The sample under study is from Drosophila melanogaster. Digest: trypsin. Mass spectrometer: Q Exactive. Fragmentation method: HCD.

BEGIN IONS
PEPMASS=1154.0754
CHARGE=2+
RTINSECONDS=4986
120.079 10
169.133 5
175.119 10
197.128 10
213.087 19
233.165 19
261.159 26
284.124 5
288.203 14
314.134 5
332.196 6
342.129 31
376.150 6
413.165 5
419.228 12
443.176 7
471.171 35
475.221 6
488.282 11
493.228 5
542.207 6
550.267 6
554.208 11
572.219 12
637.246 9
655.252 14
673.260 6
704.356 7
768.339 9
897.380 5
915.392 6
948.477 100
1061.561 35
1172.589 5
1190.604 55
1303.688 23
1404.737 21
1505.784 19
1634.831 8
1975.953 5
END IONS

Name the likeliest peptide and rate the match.
LFAPDEETTIELPFSEAELR (prob. 99%)

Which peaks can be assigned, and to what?
120.079 [immonium F] | 175.119 [y1] | 213.087 [internal-PD] | 233.165 [a2] | 261.159 [b2] | 284.124 [internal-APD] | 288.203 [y2] | 332.196 [b3] | 342.129 [internal-PDE] | 413.165 [internal-APDE] | 471.171 [internal-PDEE] | 488.282 [y4] | 572.219 [internal-PDEET] | 704.356 [y6] | 948.477 [y8] | 1061.561 [y9] | 1172.589 [y10-18] | 1190.604 [y10] | 1303.688 [y11] | 1404.737 [y12] | 1505.784 [y13] | 1634.831 [y14] | 1975.953 [y17]

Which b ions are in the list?
b2 and b3.

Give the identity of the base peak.
Peak at m/z 948.477, assigned y8: the last 8 residues (PFSEAELR), charge 1+.

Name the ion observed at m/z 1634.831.
Ion: y14. m/z: 1634.831. Corresponds to the last 14 residues (ETTIELPFSEAELR), charge 1+.